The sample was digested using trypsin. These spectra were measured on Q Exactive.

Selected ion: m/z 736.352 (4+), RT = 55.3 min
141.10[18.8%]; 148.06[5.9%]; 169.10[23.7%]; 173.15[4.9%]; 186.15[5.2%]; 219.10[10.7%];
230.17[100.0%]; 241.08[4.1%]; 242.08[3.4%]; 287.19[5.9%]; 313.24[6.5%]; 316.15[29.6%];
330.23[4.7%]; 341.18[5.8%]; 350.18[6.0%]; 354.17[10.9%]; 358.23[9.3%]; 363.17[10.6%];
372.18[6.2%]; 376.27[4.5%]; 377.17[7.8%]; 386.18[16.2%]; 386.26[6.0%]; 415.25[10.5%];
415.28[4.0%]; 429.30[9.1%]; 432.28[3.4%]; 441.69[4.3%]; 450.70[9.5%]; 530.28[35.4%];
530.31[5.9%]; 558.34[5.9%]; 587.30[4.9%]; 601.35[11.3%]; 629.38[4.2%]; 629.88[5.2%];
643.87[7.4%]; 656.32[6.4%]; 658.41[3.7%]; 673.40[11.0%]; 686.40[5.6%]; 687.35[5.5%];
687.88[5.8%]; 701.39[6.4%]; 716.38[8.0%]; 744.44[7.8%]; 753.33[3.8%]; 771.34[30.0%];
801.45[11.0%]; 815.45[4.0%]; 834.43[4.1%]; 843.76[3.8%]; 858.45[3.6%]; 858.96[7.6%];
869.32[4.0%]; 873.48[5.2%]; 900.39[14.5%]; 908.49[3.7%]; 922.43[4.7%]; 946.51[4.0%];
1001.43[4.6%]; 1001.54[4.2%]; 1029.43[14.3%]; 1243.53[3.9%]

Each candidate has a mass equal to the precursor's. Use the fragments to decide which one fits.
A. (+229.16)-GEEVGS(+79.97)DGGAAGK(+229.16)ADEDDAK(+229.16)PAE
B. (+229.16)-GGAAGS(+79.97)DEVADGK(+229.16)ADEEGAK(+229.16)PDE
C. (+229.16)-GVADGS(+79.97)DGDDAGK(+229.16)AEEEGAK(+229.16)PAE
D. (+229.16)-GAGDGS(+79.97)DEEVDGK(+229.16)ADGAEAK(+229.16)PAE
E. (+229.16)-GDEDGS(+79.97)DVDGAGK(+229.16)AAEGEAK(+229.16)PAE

Candidate D.

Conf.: 0.99
What each peak is:
m/z 148.06: y1
m/z 219.10: y2
m/z 230.17: tag ion
m/z 287.19: b1
m/z 316.15: y3
m/z 330.23: a2
m/z 358.23: b2
m/z 415.25: b3
m/z 530.28: b4
m/z 530.31: internal-DGK(+229.16)
m/z 558.34: internal-EAK(+229.16)
m/z 587.30: b5
m/z 601.35: internal-DGK(+229.16)A
m/z 629.38: internal-VDGK(+229.16)
m/z 656.32: b6-H3PO4
m/z 673.40: y4
m/z 744.44: y5
m/z 771.34: b7-H3PO4
m/z 801.45: y12^2+
m/z 858.96: y13^2+
m/z 869.32: b7
m/z 873.48: y6
m/z 900.39: b8-H3PO4
m/z 908.49: y14^2+
m/z 922.43: b15-H3PO4^2+
m/z 1001.54: y8
m/z 1029.43: b9-H3PO4
m/z 1243.53: b11-H3PO4